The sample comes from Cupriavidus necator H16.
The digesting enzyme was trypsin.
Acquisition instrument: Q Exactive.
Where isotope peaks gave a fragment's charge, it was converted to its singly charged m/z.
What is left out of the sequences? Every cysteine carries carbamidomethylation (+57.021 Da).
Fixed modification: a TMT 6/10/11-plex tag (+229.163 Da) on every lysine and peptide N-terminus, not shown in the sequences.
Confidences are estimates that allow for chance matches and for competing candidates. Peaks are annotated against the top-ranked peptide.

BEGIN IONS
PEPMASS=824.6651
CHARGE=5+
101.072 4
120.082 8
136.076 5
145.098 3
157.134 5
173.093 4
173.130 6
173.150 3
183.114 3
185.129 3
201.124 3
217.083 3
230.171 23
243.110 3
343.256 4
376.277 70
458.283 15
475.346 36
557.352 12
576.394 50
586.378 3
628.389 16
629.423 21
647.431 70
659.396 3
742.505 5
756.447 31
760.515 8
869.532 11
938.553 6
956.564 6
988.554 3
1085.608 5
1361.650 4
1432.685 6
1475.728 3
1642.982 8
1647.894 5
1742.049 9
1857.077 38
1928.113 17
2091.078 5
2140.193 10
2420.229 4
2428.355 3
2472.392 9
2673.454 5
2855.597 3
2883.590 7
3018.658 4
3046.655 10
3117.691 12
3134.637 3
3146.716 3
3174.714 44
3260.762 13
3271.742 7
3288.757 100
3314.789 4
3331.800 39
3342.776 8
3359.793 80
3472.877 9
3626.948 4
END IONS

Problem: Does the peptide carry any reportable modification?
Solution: No modifications to list.

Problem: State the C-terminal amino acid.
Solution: Lysine, written K.

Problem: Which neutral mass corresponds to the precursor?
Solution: Applying (m/z − 1.00728) × 5 yields 4118.289 Da.

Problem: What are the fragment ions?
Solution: 376.277 [y1+] | 475.346 [y2+] | 576.394 [y3+] | 647.431 [y4+] | 760.515 [y5+] | 343.256 [b1+] | 458.283 [b2+] | 557.352 [b3+] | 628.389 [b4+] | 756.447 [b5+] | 869.532 [b6+] | 956.564 [b7+] | 1085.608 [b8+] | 1642.982 [b11+] | 1742.049 [b12+] | 1857.077 [b13+] | 1928.113 [b14+] | 2140.193 [b16+] | 2673.454 [b20+] | 2883.590 [b22+] | 3046.655 [b23+] | 3117.691 [b24+] | 3174.714 [b25+] | 3288.757 [b26+] | 3359.793 [b27+] | 3472.877 [b28+] | 629.423 [y4-H2O+] | 742.505 [y5-H2O+] | 3146.716 [y25-NH3+] | 938.553 [b7-H2O+] | 3271.742 [b26-NH3+] | 3342.776 [b27-NH3+] | 3626.948 [b30-H2O+] | 2855.597 [a22+] | 3018.658 [a23+] | 3260.762 [a26+] | 3331.800 [a27+] | 145.098 [int(AT-CO)] | 157.134 [int(AI-CO)] | 173.093 [int(AT)] | 173.130 [int(IS-CO)] | 183.114 [int(IS-H2O)] | 185.129 [int(AI)] | 201.124 [int(IS)] | 217.083 [int(SE)] | 243.110 [int(AGN)] | 659.396 [int(SKVD)] | 101.072 [imm. Q] | 120.082 [imm. F] | 136.076 [imm. Y] | 230.171 [intact tag]

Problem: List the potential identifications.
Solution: LDVAQISEISKVDAPDTFERPIYAGNAIATVK (99%)

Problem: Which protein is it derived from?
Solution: Electron transfer flavoprotein subunit alpha (fixB, Q0KDF9), residues 106 to 137.

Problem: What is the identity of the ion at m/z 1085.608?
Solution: The signal at m/z 1085.608 corresponds to b8+, namely the first 8 residues (LDVAQISE), charge 1+.